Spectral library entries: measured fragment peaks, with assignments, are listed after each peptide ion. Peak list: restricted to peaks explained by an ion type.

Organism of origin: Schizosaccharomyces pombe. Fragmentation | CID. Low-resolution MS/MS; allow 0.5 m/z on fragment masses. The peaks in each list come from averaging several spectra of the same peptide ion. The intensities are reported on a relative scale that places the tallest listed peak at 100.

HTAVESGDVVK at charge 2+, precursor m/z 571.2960
239.20 3 b(2)
345.20 2 y(3)
562.40 100 prec-H2O++
604.20 3 y(6)
733.20 3 y(7)
779.30 3 b(8)-H2O
797.30 2 b(8)
832.40 3 y(8)
878.20 2 b(9)-H2O
896.30 1 b(9)
903.40 10 y(9)
904.60 4 y(9) iso1
977.30 2 b(10)-H2O
995.40 2 b(10)
Match confidence: 99%